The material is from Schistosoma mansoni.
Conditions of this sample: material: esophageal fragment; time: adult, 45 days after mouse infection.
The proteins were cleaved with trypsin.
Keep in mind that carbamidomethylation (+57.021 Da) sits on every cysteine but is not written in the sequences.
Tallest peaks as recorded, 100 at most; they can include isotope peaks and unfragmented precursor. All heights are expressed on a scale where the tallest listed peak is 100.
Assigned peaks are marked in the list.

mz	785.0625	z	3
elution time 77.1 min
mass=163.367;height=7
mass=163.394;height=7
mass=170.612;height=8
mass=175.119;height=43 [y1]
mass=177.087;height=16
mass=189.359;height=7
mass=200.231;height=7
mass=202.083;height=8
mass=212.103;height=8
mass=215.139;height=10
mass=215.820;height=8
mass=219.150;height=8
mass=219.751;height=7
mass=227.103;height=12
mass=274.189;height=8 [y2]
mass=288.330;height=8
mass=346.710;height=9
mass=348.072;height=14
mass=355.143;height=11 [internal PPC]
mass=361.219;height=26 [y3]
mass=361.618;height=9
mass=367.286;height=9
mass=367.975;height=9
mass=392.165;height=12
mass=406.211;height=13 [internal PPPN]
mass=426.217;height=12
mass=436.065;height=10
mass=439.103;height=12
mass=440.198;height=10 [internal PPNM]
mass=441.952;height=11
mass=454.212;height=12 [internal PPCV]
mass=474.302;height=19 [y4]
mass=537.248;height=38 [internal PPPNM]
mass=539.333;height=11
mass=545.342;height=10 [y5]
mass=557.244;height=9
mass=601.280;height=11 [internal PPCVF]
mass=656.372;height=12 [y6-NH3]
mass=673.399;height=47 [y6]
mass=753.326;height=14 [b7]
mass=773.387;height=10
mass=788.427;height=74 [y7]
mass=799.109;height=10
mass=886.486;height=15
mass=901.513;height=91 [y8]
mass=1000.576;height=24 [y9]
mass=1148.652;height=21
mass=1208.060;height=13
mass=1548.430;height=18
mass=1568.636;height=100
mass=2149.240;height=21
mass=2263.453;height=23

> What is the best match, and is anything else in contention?
ESPPPNMPPCVFVLDQALSVR - near certain, 99%

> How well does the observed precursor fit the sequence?
Expected m/z 785.0608; deviation +2.1 ppm.

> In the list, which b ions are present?
b7.

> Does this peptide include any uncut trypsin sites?
No site was missed.